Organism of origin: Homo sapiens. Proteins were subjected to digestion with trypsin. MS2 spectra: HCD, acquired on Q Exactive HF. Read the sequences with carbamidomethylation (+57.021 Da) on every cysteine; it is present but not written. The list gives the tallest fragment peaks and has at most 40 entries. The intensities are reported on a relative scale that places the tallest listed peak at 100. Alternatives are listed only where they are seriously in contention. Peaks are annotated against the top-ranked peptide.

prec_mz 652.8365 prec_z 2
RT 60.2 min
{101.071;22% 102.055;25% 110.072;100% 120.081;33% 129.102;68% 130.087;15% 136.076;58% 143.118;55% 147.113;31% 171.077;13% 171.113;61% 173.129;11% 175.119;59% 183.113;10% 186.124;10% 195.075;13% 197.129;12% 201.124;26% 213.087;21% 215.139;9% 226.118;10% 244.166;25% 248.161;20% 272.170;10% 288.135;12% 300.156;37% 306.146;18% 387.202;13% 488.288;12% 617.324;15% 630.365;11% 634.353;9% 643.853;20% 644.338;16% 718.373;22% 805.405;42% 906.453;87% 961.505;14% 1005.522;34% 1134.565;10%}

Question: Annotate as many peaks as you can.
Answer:
- 102.06: imm(E)
- 143.12: a2
- 171.11: b2
- 175.12: y1
- 300.16: b3
- 488.29: y4
- 617.32: y5
- 718.37: y6
- 805.41: y7
- 906.45: y8
- 1005.52: y9
- 1134.57: y10

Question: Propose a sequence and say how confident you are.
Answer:
  GLEVTSTEVVDR [0.99]

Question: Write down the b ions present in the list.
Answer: b2 and b3.